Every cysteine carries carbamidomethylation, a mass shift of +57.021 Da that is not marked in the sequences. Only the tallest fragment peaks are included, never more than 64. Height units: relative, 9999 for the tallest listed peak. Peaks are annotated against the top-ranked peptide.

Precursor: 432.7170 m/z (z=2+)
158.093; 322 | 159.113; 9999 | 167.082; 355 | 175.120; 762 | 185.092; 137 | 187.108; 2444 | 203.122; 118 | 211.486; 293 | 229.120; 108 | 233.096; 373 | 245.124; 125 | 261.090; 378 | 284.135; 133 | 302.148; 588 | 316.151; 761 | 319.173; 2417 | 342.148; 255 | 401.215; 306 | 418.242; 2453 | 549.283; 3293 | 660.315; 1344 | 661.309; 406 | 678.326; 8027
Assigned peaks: 158.09 [y1-NH3]; 159.11 [a2]; 175.12 [y1]; 187.11 [b2]; 229.12 [int VE]; 233.10 [int EM-CO]; 245.12 [y2-NH3]; 261.09 [int EM]; 302.15 [y3-NH3]; 316.15 [b3]; 319.17 [y3]; 401.22 [y4-NH3]; 418.24 [y4]; 549.28 [y5]; 660.32 [y6-H2O]; 678.33 [y6]
Interpretation: SVEMVGSR
Chance of being right: 0.99
Calculated mass: 863.4171 Da | Error: +2.7 ppm | Share of listed intensity explained: 95% | Measured neutral mass: 863.419 Da

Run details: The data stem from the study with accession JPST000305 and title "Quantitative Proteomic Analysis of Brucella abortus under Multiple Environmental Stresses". Derived from Brucella abortus. Conditions of this sample: strain: 104-M; material: cells. Cleaved with trypsin. Instrument = Q Exactive.